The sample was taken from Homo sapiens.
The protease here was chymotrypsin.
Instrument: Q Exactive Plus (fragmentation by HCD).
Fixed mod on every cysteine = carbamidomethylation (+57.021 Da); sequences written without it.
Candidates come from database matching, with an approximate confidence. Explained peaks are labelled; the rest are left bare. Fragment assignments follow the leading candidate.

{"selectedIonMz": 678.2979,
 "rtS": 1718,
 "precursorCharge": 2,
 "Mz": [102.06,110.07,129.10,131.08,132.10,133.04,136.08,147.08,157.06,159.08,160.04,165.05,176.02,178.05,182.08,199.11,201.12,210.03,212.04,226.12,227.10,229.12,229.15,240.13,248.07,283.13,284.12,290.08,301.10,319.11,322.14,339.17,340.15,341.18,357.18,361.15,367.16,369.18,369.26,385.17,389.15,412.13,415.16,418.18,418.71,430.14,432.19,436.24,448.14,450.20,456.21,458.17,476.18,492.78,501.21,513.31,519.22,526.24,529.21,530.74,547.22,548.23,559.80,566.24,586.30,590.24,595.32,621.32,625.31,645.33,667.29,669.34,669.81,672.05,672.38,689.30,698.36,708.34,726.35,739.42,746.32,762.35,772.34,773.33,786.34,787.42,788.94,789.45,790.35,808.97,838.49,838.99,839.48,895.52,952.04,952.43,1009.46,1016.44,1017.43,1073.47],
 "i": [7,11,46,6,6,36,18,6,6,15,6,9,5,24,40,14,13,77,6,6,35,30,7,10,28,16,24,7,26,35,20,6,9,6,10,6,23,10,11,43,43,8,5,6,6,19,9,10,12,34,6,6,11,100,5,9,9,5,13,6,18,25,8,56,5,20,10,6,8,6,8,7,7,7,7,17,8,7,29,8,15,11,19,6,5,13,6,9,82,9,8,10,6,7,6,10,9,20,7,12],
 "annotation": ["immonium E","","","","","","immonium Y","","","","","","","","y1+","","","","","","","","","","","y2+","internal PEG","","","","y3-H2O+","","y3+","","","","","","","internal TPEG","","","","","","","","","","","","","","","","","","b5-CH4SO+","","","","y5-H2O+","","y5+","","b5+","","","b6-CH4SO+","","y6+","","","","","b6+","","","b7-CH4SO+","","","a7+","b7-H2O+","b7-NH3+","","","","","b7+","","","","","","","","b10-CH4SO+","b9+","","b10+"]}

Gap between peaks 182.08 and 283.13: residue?
A gap of 101.05 fits threonine (T), residue mass 101.05.

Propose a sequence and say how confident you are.
NRM(ox)GDVTPEGTY
How sure: 99%
Other possibilities: none

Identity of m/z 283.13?
m/z 283.13 is identified as y2+, representing the last 2 residues (TY), charge 1+.

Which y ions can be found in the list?
y1, y2, y3, y5 and y6.